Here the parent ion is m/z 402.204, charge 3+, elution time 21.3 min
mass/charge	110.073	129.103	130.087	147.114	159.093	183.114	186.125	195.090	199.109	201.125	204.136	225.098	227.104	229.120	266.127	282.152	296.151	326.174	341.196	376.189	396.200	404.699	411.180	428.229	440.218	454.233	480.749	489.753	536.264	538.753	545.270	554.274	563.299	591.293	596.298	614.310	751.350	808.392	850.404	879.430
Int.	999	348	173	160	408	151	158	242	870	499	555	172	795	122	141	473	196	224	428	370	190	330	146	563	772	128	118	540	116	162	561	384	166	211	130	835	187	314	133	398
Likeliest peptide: PEVAGHWSHGK (99%)
Elemental formula: C54H77N17O15
Intensity explained: 91%
Protein: Kelch domain-containing protein 9 (KLHDC9, Q8NEP7)
Species: Homo sapiens
Observed mass: 1203.590 Da
Fragment annotation:
| m/z | ion |
|---|---|
| 110.073 | imm H |
| 129.103 | y1-18 |
| 130.087 | y1-17 |
| 147.114 | y1 |
| 159.093 | imm W |
| 186.125 | y2-18 |
| 195.090 | internal GH |
| 199.109 | a2 |
| 201.125 | internal EV-28 |
| 204.136 | y2 |
| 225.098 | internal SH |
| 227.104 | b2 |
| 229.120 | internal EV |
| 266.127 | internal AGH |
| 296.151 | b6^2+ |
| 326.174 | b3 |
| 341.196 | y3 |
| 376.189 | y6^2+ |
| 396.200 | prec-18^3+ |
| 404.699 | y7^2+ |
| 411.180 | internal HWS |
| 428.229 | y4 |
| 440.218 | y8^2+ |
| 454.233 | b5 |
| 480.749 | y9-18^2+ |
| 489.753 | y9^2+ |
| 545.270 | y10-18^2+ |
| 554.274 | y10^2+ |
| 563.299 | a6 |
| 591.293 | b6 |
| 596.298 | y5-18 |
| 614.310 | y5 |
| 808.392 | y7 |
| 879.430 | y8 |

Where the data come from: The sample was taken from Homo sapiens. Fragmentation by HCD.